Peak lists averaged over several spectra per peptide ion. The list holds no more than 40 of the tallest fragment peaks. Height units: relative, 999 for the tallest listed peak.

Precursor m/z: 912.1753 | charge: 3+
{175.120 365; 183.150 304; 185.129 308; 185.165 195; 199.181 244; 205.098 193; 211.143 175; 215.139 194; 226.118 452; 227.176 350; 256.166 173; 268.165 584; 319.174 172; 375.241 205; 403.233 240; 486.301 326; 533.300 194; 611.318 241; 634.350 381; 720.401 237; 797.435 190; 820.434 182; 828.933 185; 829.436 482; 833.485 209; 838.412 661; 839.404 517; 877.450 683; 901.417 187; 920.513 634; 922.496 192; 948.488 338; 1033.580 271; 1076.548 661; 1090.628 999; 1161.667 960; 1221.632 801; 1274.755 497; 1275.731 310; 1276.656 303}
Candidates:
  C[Carbamidomethyl]IAVPVFDRFGVVIAGLSISFPTLR | 90%
Mods: carbamidomethylation on C1; Intensity explained: 37%; Backbone bonds with an ion: 9 of 24; Residues whose order the peaks leave open: C1-V13, S20-F21, P22-L24
Fragment matches: 175.120: y1, 256.166: int. GVV, 268.165: int. AVP, 403.233: int. FGVV, 486.301: y4, 720.401: y6, 833.485: y7, 920.513: y8, 1033.580: y9, 1090.628: y10, 1161.667: y11, 1274.755: y12

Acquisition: Source organism: Escherichia coli. Acquired with HCD fragmentation.